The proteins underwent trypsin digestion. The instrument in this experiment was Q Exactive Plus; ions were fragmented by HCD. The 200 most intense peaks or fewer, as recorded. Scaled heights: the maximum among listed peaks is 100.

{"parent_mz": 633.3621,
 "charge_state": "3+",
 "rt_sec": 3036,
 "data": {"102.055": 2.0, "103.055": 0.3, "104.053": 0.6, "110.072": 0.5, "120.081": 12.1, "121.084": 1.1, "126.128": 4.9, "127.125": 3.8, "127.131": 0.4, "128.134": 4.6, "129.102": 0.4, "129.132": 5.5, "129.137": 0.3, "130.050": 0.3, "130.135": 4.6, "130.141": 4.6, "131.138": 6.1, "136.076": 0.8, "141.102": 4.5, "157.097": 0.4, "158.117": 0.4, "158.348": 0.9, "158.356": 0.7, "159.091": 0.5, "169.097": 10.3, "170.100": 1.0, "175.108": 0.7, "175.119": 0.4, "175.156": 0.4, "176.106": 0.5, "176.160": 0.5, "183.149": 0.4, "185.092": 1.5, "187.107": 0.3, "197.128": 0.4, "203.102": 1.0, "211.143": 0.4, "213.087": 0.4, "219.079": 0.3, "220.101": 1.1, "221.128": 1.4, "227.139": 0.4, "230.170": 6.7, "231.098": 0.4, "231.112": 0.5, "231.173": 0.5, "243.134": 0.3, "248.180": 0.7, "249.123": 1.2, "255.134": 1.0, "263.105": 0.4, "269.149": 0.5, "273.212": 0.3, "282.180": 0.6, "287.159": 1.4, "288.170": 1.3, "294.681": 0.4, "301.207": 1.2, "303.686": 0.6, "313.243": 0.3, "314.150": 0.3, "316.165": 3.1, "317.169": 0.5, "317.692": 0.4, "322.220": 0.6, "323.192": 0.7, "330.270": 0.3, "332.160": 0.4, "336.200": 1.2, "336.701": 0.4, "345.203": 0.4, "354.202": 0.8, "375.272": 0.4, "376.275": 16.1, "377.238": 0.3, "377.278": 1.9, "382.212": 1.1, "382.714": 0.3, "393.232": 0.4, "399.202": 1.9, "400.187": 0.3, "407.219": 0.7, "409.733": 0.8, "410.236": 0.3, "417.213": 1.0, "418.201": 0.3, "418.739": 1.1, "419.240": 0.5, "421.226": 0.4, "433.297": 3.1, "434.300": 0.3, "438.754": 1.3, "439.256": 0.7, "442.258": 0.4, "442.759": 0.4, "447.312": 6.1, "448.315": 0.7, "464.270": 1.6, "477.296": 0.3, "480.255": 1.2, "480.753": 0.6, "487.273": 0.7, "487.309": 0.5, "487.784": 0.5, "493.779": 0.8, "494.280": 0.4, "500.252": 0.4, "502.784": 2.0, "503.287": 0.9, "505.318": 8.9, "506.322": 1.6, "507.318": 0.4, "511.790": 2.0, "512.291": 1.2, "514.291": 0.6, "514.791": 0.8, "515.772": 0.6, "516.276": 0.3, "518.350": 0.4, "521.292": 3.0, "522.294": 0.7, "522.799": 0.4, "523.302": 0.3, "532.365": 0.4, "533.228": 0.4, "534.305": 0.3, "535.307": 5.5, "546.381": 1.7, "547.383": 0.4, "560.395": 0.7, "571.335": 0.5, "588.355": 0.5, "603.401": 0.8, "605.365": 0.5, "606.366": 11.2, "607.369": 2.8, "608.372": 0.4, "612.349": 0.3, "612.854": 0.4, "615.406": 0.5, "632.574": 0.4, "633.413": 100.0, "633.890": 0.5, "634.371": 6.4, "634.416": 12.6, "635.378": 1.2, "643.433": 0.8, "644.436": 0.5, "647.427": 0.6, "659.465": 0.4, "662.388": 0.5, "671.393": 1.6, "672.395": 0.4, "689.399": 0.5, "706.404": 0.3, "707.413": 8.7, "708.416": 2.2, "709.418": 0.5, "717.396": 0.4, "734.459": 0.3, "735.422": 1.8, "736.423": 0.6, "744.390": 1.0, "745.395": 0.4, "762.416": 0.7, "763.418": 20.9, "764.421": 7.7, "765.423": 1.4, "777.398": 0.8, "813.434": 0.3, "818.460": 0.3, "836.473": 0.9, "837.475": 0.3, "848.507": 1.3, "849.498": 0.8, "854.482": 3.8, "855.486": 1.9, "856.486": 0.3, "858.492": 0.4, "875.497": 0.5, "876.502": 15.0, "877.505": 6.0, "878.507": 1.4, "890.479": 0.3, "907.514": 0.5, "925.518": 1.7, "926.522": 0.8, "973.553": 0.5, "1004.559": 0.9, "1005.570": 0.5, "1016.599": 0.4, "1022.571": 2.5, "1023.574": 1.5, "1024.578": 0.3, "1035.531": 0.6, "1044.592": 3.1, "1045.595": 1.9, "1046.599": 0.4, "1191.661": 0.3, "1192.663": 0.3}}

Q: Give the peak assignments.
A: 376.275 is y1 +K[+229.1629], 505.318 is y2 +E, 606.366 is y3 +T, 303.686 is y3++, 707.413 is y4 +T, 854.482 is y5 +F, 925.518 is y6 +A, 1022.571 is y7 +P, 511.790 is y7++, 689.399 is y10++ +LEL, 301.207 is b1 +[+229.1629]-A, 464.270 is b2 +Y, 521.292 is b3 +G, 763.418 is b5 +LE, 876.502 is b6 +L, 973.553 is b7 +P, 1044.592 is b8 +A, 1191.661 is b9 +F, 487.309 is y2-H2O, 588.355 is y3-H2O, 294.681 is y3-H2O++, 345.203 is y4-H2O++, 836.473 is y5-H2O, 418.739 is y5-H2O++, 907.514 is y6-H2O, 1004.559 is y7-H2O, 502.784 is y7-H2O++, 858.492 is b6-H2O, 273.212 is a1, 735.422 is a5, 848.507 is a6, 1016.599 is a8, 141.102 is internal-PA-CO, 169.097 is internal-PA, 175.108 is internal-TT-CO, 183.149 is internal-LP-CO, 185.092 is internal-TT-H2O, 203.102 is internal-TT, 211.143 is internal-LP, 213.087 is internal-TE-H2O, 221.128 is internal-FT-CO, 231.098 is internal-TE, 231.112 is internal-FT-H2O, 243.134 is internal-LE, 249.123 is internal-FT, 282.180 is internal-LPA, 316.165 is internal-PAF, 417.213 is internal-PAFT, 102.055 is imm E, 120.081 is imm F, 136.076 is imm Y, 230.170 is tag ion, 126.128 is tag reporter, 127.125 is tag reporter, 127.131 is tag reporter, 128.134 is tag reporter, 129.132 is tag reporter, 129.137 is tag reporter, 130.135 is tag reporter, 130.141 is tag reporter, 131.138 is tag reporter, 121.084 is imm F M+1, 170.100 is internal-PA M+1, 231.173 is tag ion M+1, 317.169 is internal-PAF M+1, 377.278 is y1 M+1, 419.240 is y5-H2O++ M+1, 503.287 is y7-H2O++ M+1, 506.322 is y2 M+1, 512.291 is y7++ M+1, 522.294 is b3 M+1, 523.302 is b3 M+2, 607.369 is y3 M+1, 608.372 is y3 M+2, 708.416 is y4 M+1, 709.418 is y4 M+2, 736.423 is a5 M+1, 764.421 is b5 M+1, 765.423 is b5 M+2, 837.475 is y5-H2O M+1, 855.486 is y5 M+1, 856.486 is y5 M+2, 877.505 is b6 M+1, 878.507 is b6 M+2, 926.522 is y6 M+1, 1005.570 is y7-H2O M+1, 1023.574 is y7 M+1, 1024.578 is y7 M+2, 1045.595 is b8 M+1, 1046.599 is b8 M+2, 1192.663 is b9 M+1

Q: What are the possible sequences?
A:
  [+229.1629]-AYGLELPAFTTEK[+229.1629]	very strong